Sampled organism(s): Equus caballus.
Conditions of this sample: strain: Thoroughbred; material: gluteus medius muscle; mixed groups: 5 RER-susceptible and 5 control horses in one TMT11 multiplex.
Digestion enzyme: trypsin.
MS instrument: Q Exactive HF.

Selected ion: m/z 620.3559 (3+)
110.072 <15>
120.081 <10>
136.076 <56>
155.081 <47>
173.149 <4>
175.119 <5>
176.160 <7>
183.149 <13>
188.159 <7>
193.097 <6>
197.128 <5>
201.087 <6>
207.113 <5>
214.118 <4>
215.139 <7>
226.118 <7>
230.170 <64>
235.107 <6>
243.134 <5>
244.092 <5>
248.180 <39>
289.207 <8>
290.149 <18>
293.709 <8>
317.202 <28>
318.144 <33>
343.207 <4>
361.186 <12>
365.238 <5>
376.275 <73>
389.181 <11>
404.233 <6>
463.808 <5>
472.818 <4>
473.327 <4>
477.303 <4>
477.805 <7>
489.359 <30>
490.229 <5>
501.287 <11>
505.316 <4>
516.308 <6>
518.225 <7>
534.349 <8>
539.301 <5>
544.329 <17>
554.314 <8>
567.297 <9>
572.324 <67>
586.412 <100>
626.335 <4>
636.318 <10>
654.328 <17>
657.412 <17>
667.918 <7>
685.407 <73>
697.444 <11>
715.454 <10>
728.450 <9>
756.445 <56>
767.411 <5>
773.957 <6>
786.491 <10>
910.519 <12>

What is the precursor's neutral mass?
1858.046 Da. Working: subtract the proton mass 1.00728 from the m/z, then multiply by 3.

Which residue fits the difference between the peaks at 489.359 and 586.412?
The spacing comes out at 97.053. That corresponds to proline (P), residue mass 97.053.

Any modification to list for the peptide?
Yes. Modification entry: a TMT 6/10/11-plex tag on the N-terminus and a TMT 6/10/11-plex tag on K14.

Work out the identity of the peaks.
y1 +K[+229.1629] at 376.275, y2 +L at 489.359, y3 +P at 586.412, y3++ at 293.709, y4 +E at 715.454, y5 +A at 786.491, b1 +[+229.1629]-S at 317.202, b3 +PS at 501.287, b4 +A at 572.324, b5 +L at 685.407, b6 +A at 756.445, b8 +PG at 910.519, y4-H2O at 697.444, b4-H2O at 554.314, a1 at 289.207, a4 at 544.329, a5 at 657.412, a6 at 728.450, PG internal at 155.081, AE internal at 201.087, YA-CO internal at 207.113, APG internal at 226.118, YA internal at 235.107, PGY internal at 318.144, APGY internal at 389.181, PGYAE internal at 518.225, imm Y at 136.076, intact tag at 230.170

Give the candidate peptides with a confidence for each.
[+229.1629]-SPSALAPGYAEPLK[+229.1629]
Reliability: 0.99
Alternative assignments: none found

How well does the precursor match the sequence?
The computed m/z is 620.3608; the error is therefore -7.9 ppm.